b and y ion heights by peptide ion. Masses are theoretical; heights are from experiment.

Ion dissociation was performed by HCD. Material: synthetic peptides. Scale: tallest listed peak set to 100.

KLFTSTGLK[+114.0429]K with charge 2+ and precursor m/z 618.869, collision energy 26
[147.113, 16] (y_1)
[242.186, 24] (b_2)
[389.255, 23] (b_3)
[490.302, 5] (b_4)
[498.280, 6] (y_8++)
[502.335, 3] (y_3)
[545.816, 11] (b_9++)
[554.822, 8] (y_9++)
[559.356, 13] (y_4)
[577.334, 5] (b_5)
[660.404, 10] (y_5)
[678.382, 5] (b_6)
[747.436, 22] (y_6)
[848.484, 54] (y_7)
[995.552, 100] (y_8)
[1090.625, 24] (b_9)
[1108.636, 46] (y_9)

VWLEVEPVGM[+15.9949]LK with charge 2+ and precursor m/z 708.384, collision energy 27
[147.113, 1] (y_1)
[260.197, 2] (y_2)
[286.155, 100] (b_2)
[330.691, 2] (y_6++)
[399.239, 18] (b_3)
[407.232, 1] (y_3)
[464.254, 7] (y_4)
[528.282, 17] (b_4)
[565.810, 3] (y_10++)
[627.350, 5] (b_5)
[658.850, 3] (y_11++)
[660.375, 37] (y_6)
[756.393, 3] (b_6)
[789.417, 20] (y_7)
[888.486, 20] (y_8)
[1017.529, 24] (y_9)
[1130.613, 35] (y_10)

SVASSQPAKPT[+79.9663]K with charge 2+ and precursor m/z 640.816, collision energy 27
[187.108, 33] (b_2)
[258.145, 24] (b_3)
[345.177, 16] (b_4)
[425.180, 18] (y_3)
[547.766, 32] (y_10++)
[560.267, 25] (b_6)
[721.364, 100] (y_6)
[856.452, 14] (b_9)
[936.455, 13] (y_8)
[1023.487, 22] (y_9)
[1094.524, 24] (y_10)

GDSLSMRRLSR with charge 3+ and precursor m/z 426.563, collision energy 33
[173.056, 100] (b_2)
[175.119, 57] (y_1)
[260.088, 57] (b_3)
[262.151, 14] (y_2)
[266.172, 29] (y_4++)
[375.235, 43] (y_3)
[453.259, 71] (y_7++)
[509.801, 43] (y_8++)
[552.285, 14] (b_10++)
[553.317, 86] (y_9++)

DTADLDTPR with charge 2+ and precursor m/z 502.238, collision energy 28
[175.119, 3] (y_1)
[217.082, 36] (b_2)
[272.172, 11] (y_2)
[288.119, 6] (b_3)
[301.169, 2] (y_5++)
[373.219, 30] (y_3)
[394.201, 2] (y_7++)
[403.146, 15] (b_4)
[444.725, 1] (y_8++)
[488.246, 50] (y_4)
[516.230, 3] (b_5)
[601.330, 51] (y_5)
[716.357, 86] (y_6)
[787.394, 100] (y_7)

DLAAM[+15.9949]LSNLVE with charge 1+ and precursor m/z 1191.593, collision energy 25
[300.155, 5] (b_3)
[371.193, 5] (b_4)
[518.228, 35] (b_5)
[561.288, 3] (y_5)
[631.312, 34] (b_6)
[674.372, 34] (y_6)
[718.344, 24] (b_7)
[821.407, 13] (y_7)
[832.387, 20] (b_8)
[892.444, 10] (y_8)
[945.471, 100] (b_9)
[963.482, 6] (y_9)
[1044.539, 40] (b_10)

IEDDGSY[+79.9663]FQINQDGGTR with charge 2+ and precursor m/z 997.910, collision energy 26
[175.119, 6] (y_1)
[243.134, 16] (b_2)
[358.161, 8] (b_3)
[390.210, 25] (y_4)
[505.237, 33] (y_5)
[633.295, 21] (y_6)
[747.338, 100] (y_7)
[860.271, 13] (b_7)
[860.422, 45] (y_8)
[876.847, 15] (y_15++)
[941.368, 6] (y_16++)
[988.481, 42] (y_9)
[1135.549, 34] (y_10)
[1248.482, 24] (b_10)
[1378.579, 18] (y_11)
[1465.611, 8] (y_12)
[1522.632, 16] (y_13)

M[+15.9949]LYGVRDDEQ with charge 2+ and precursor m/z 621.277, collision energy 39
[147.076, 68] (y_1)
[261.127, 32] (b_2)
[424.190, 21] (b_3)
[662.274, 16] (y_5)
[761.342, 10] (y_6)
[818.364, 85] (y_7)
[966.435, 3] (b_8)
[981.427, 100] (y_8)
[1094.511, 14] (y_9)